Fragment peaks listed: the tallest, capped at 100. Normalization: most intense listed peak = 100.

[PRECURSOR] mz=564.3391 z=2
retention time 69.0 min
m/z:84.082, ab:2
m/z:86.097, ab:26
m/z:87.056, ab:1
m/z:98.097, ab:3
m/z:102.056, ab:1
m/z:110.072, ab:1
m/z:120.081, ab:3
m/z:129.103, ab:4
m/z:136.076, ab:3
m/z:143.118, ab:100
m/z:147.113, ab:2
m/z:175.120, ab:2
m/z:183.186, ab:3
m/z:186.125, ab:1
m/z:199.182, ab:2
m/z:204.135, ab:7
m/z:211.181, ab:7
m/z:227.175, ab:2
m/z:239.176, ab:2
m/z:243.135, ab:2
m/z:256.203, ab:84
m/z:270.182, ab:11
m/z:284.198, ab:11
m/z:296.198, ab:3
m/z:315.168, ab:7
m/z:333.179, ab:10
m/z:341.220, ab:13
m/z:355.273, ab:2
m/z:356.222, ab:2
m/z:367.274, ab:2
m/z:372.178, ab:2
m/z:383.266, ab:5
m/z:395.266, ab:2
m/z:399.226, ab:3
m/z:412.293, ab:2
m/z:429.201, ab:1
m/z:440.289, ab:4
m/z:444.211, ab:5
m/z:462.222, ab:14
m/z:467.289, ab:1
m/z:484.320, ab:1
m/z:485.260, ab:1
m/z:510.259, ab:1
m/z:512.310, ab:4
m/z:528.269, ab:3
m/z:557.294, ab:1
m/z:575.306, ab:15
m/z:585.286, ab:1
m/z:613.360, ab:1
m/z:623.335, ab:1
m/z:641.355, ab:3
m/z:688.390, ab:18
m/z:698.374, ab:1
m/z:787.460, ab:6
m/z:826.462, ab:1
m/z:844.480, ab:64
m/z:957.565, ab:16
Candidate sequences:
- [Carbamidomethyl]-LLGVIIEEGK [85%]
PTMs: carbamidomethylation on the N-terminus | Monoisotopic mass: 1126.6598 Da | Intensity explained: 89% | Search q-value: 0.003 | Protein match: Receptor-interacting serine/threonine-protein kinase 1 (RIPK1, Q13546) | Position in protein: 78-87 | Organism: Homo sapiens
Interpreted peaks: {"143.118": "a1", "256.203": "a2", "844.480": "y8", "86.097": "L/I immonium", "688.390": "y6", "957.565": "y9", "575.306": "y5", "462.222": "y4", "341.220": "b3", "284.198": "b2", "270.182": "internal LGV", "333.179": "y3", "204.135": "y2", "315.168": "y3-H2O", "787.460": "y7", "383.266": "internal LGVI", "444.211": "y4-H2O", "129.103": "y1-H2O", "440.289": "b4", "372.178": "internal IEE", "243.135": "internal IE", "84.082": "K-NH3 immonium", "147.113": "y1", "199.182": "internal II-CO", "227.175": "internal II", "412.293": "a4", "356.222": "internal IIE", "557.294": "y5-H2O", "485.260": "internal IIEE", "186.125": "y2-H2O", "826.462": "y8-H2O", "102.056": "E immonium", "429.201": "internal IEEG"}

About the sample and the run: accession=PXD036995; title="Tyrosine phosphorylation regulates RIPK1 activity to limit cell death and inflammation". The sample material stems from Homo sapiens. Conditions of this sample: strain: HEK293T; material: cells; genotype: overexpression of Flag-tagged human RIPK1; treatment: anti-Flag pull-down of Flag-RIPK1; extract: anti-Flag immunoprecipitate, in-gel tryptic digest. The digesting enzyme was trypsin. Instrument: Orbitrap Fusion; fragmentation: HCD.